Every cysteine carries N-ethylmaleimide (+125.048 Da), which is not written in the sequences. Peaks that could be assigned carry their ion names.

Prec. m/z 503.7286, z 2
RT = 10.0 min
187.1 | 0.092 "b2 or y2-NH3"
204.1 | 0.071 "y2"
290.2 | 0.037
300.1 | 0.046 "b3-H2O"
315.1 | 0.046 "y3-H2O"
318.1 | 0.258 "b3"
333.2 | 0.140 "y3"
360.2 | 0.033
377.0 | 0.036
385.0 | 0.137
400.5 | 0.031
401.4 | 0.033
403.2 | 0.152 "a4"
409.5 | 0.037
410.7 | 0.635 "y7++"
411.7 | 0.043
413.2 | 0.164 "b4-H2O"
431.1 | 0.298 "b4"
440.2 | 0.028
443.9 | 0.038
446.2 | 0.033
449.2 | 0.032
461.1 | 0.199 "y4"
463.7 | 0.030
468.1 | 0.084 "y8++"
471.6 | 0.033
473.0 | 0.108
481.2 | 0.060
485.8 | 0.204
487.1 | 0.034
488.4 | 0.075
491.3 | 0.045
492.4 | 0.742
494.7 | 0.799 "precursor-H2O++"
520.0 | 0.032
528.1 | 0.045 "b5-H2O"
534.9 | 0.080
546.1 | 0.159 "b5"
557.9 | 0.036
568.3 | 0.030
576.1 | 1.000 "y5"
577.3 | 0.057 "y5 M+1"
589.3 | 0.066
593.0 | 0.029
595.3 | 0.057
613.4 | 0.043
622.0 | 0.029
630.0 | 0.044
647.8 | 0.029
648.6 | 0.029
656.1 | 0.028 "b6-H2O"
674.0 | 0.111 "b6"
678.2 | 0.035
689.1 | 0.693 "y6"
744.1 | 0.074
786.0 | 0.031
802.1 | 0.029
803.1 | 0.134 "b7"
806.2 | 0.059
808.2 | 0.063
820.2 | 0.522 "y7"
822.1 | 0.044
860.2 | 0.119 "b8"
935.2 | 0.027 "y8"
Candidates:
#1 ADMLDQEGK (secure)
Mods: none; Chemical formula: C40H67N11O17S; Precursor mass error: -1.1 ppm; Explained intensity: 69%; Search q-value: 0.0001; Observed mass: 1005.443 Da

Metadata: Digestion protease: trypsin. MS2 spectra: CID, acquired on Orbitrap Fusion Lumos. Fragment masses are of low resolution, good to about 0.5 m/z.